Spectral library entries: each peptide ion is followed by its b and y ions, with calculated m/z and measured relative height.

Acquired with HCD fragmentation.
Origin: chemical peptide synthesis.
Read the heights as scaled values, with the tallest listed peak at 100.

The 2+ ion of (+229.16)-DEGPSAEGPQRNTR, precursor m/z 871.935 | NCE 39
(175.119 17) [y1+], (276.167 5) [y2+], (345.197 35) [b1+], (390.210 10) [y3+], (414.725 14) [y7++], (474.240 28) [b2+], (531.261 14) [b3+], (546.311 2) [y4+]
(606.808 6) [y11++], (628.314 3) [b4+], (635.318 45) [y12++], (677.333 5) [b11++], (699.840 100) [y13++], (715.346 10) [b5+], (734.355 4) [b12++], (771.422 5) [y6+]
(784.879 12) [b13++], (786.383 16) [b6+], (828.443 26) [y7+], (915.426 32) [b7+], (957.486 1) [y8+], (972.447 7) [b8+], (1028.523 2) [y9+], (1069.500 1) [b9+]
(1197.558 3) [b10+], (1212.608 2) [y11+], (1269.629 5) [y12+], (1398.672 2) [y13+], (1568.750 2) [b13+]

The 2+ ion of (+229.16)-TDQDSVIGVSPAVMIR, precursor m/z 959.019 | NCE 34
(175.119 50) [y1+], (331.218 21) [b1+], (419.243 14) [y3+], (446.245 100) [b2+], (574.303 7) [b3+], (686.402 29) [y6+], (689.330 100) [b4+], (773.434 43) [y7+]
(776.362 29) [b5+], (872.502 7) [y8+], (875.431 50) [b6+], (929.524 50) [y9+], (988.515 50) [b7+], (1042.608 50) [y10+], (1045.536 29) [b8+], (1141.676 14) [y11+]
(1144.605 50) [b9+], (1228.708 71) [y12+], (1231.637 29) [b10+], (1343.735 14) [y13+], (1471.794 36) [y14+], (1586.821 7) [y15+], (1742.920 7) [b15+]

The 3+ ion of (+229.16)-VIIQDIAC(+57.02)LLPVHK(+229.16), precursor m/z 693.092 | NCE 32
(257.171 17) [y2++], (306.705 2) [y3++], (329.239 3) [b1+], (355.232 42) [y4++], (376.276 12) [y1+], (411.774 9) [y5++], (468.316 2) [y6++], (513.335 20) [y2+]
(548.331 3) [y7++], (555.407 5) [b3+], (583.849 2) [y8++], (612.403 6) [y3+], (640.392 2) [y9++], (683.465 5) [b4+], (709.456 100) [y4+], (798.492 27) [b5+]
(822.540 11) [y5+], (851.500 1) [b13++], (875.018 1) [y13++], (911.576 11) [b6+], (935.624 3) [y6+], (982.613 22) [b7+], (1095.655 3) [y7+], (1142.644 16) [b8+]
(1166.692 2) [y8+], (1255.728 11) [b9+], (1368.812 11) [b10+]

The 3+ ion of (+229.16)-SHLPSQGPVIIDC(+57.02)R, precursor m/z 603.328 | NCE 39
(168.078 1) [y2++], (175.119 17) [y1+], (227.634 4) [b2++], (284.176 8) [b3++], (317.202 17) [b1+], (332.703 5) [b4++], (335.150 64) [y2+], (376.219 5) [b5++]
(436.737 1) [y7++], (440.248 4) [b6++], (450.177 10) [y3+], (454.261 100) [b2+], (468.759 13) [b7++], (517.285 3) [b8++], (563.261 27) [y4+], (566.819 2) [b9++]
(567.345 80) [b3+], (676.345 36) [y5+], (751.430 6) [b5+], (775.413 12) [y6+], (872.466 18) [y7+], (879.489 3) [b6+], (929.487 21) [y8+], (936.510 4) [b7+]
(1057.546 2) [y9+], (1144.578 5) [y10+], (1241.631 1) [y11+]

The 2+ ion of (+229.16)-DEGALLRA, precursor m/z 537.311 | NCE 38
(246.156 7) [y2+], (345.197 28) [b1+], (359.240 5) [y3+], (472.324 3) [y4+], (474.240 18) [b2+], (492.787 32) [b7++], (531.261 17) [b3+], (543.361 3) [y5+]
(600.383 30) [y6+], (602.298 87) [b4+], (715.382 100) [b5+], (729.425 50) [y7+], (828.466 25) [b6+]

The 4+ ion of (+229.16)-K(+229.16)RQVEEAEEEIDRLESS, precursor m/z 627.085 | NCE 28
(106.050 18) [y1+], (193.082 36) [y2+], (410.252 5) [b6+++], (433.931 14) [b7+++], (476.945 45) [b8+++], (519.959 59) [b9+++], (562.974 68) [b10+++], (591.310 5) [y5+]
(600.668 5) [b11+++], (614.874 5) [b6++], (639.011 9) [b12+++], (650.393 14) [b7++], (691.044 9) [b13+++], (706.337 36) [y6+], (714.914 27) [b8++], (728.739 14) [b14+++]
(771.753 100) [b15+++], (779.435 23) [b9++], (800.764 41) [b16+++], (819.421 27) [y7+], (843.957 36) [b10++], (948.463 14) [y8+], (1077.506 9) [y9+]

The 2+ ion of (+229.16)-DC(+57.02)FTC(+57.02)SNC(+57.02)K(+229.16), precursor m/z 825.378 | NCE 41
(345.197 100) [b1+], (376.276 48) [y1+], (505.228 71) [b2+], (536.306 41) [y2+], (650.349 31) [y3+], (652.296 45) [b3+], (653.283 4) [y8++], (737.381 40) [y4+]
(753.344 28) [b4+], (897.412 32) [y5+], (913.375 19) [b5+], (998.460 28) [y6+], (1000.407 19) [b6+], (1114.449 22) [b7+], (1145.528 14) [y7+], (1305.559 19) [y8+]

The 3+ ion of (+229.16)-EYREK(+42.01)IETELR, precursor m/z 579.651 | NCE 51
(175.119 100) [y1+], (288.203 76) [y2+], (339.692 7) [b3++], (359.213 48) [b1+], (404.214 5) [b4++], (417.246 6) [y3+], (489.266 18) [b5++], (518.293 16) [y4+]
(522.276 20) [b2+], (610.330 5) [b7++], (647.336 14) [y5+], (760.420 9) [y6+], (807.420 37) [b4+], (1059.568 4) [y8+]

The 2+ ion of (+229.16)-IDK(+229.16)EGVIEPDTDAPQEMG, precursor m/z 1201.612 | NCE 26
(458.281 23) [b2+], (561.234 100) [y5+], (632.271 34) [y6+], (777.943 26) [b10++], (848.345 8) [y8+], (885.980 66) [b12++], (921.498 66) [b13++], (944.582 10) [b4+]
(1034.054 27) [b15++], (1060.425 42) [y10+], (1098.575 77) [b16++], (1100.672 14) [b6+], (1164.096 40) [b17++], (1213.756 14) [b7+], (1342.798 55) [b8+], (1554.878 7) [b10+]
(1770.953 8) [b12+], (1841.990 21) [b13+]

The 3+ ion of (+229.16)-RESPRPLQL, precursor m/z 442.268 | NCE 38
(132.102 100) [y1+], (193.639 79) [b1++], (258.161 58) [b2++], (260.160 16) [y2+], (301.677 74) [b3++], (350.203 5) [b4++], (362.229 53) [y6++], (386.271 5) [b1+]
(405.745 89) [y7++], (428.254 32) [b5++], (470.297 16) [y4+], (476.780 16) [b6++], (515.314 5) [b2+], (533.322 79) [b7++], (597.351 16) [b8++], (723.451 11) [y6+]
(810.483 16) [y7+], (939.526 5) [y8+]

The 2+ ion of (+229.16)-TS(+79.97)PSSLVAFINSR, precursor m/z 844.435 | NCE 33
(175.119 15) [y1+], (262.151 8) [y2+], (331.218 26) [b1+], (376.194 11) [y3+], (489.278 10) [y4+], (498.216 65) [b2+], (636.346 10) [y5+], (682.301 10) [b4+]
(707.383 18) [y6+], (806.452 10) [y7+], (882.417 1) [b6+], (919.536 6) [y8+], (981.486 6) [b7+], (1052.523 7) [b8+], (1093.600 2) [y10+], (1190.653 100) [y11+]
(1199.591 3) [b9+], (1312.675 3) [b10+]